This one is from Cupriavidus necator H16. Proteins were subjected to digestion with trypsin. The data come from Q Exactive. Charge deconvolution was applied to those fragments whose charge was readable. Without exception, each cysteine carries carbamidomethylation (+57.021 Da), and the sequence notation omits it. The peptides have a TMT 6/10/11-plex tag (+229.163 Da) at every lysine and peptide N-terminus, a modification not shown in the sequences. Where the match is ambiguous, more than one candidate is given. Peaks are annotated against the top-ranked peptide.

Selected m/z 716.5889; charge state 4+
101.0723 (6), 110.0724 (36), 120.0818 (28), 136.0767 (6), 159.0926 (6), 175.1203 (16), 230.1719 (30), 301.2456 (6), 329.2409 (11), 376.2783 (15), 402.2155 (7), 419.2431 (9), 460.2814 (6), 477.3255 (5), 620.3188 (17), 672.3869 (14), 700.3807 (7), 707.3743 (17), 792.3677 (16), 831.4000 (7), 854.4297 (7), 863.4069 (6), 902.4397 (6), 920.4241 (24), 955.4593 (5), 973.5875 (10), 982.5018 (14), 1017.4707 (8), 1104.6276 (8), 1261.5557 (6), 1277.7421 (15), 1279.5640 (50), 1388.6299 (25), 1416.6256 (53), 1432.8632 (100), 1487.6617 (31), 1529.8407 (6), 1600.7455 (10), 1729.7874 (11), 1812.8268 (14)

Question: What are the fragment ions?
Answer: 1416.6256 (b9), 1279.5640 (b8), 110.0724 (immonium H), 1487.6617 (b10), 230.1719 (cleaved tag), 120.0818 (immonium F), 1388.6299 (a9), 920.4241 (y9), 620.3188 (y5), 175.1203 (y1), 792.3677 (y7), 1812.8268 (b13-H2O), 672.3869 (a3), 1729.7874 (b12), 1600.7455 (b11), 419.2431 (y3), 1017.4707 (b6), 402.2155 (y3-NH3), 700.3807 (b3), 159.0926 (immonium W), 863.4069 (y8), 1261.5557 (b8-H2O), 902.4397 (b5)

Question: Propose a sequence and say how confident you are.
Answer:
1) FWHSDDFDHALETLGAGDSNPFR 99%